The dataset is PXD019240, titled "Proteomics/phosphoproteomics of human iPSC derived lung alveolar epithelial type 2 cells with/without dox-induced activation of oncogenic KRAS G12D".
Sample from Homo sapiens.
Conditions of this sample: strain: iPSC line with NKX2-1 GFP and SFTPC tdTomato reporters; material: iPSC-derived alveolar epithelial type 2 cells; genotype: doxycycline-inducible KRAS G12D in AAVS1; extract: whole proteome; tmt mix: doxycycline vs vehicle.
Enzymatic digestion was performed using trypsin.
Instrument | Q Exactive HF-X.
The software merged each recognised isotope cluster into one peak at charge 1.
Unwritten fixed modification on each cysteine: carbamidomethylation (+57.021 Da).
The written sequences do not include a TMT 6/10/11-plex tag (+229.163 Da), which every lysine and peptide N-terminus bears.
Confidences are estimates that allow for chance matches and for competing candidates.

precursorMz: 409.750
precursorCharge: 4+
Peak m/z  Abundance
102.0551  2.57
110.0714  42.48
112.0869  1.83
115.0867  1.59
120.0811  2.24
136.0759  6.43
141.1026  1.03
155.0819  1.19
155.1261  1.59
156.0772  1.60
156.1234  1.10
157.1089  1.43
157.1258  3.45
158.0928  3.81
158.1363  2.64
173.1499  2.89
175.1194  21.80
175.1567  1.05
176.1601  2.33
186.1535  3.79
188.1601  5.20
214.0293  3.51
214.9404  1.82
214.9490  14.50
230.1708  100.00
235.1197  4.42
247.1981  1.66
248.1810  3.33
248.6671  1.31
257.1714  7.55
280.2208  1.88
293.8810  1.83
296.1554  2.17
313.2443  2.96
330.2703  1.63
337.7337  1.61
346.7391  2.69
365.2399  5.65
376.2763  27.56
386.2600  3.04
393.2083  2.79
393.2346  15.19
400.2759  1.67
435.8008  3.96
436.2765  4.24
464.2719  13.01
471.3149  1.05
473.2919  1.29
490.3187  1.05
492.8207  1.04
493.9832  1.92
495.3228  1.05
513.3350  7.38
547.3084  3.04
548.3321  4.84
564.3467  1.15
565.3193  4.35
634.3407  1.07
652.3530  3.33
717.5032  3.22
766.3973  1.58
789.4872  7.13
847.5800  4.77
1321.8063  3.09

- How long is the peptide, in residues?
  It has 8 residues.

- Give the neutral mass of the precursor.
  Multiplying (m/z − 1.00728) by 4 gives a neutral mass of 1634.971 Da.

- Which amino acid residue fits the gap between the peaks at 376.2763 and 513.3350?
  The residue mass of histidine (H) is 137.0589, which matches the gap of 137.0587.

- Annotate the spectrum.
  m/z 110.0714: imm H
m/z 136.0759: imm Y
m/z 230.1708: intact tag
m/z 257.1714: y2^2
m/z 365.2399: a1
m/z 376.2763: y1
m/z 393.2346: b1
m/z 435.8008: y3^2
m/z 436.2765: a2
m/z 464.2719: b2
m/z 492.8207: y4^2
m/z 495.3228: y2-H2O
m/z 513.3350: y2
m/z 547.3084: b3-H2O
m/z 565.3193: b3
m/z 634.3407: b4-H2O
m/z 652.3530: b4
m/z 766.3973: b5

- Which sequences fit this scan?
  YATSNKHK (99%)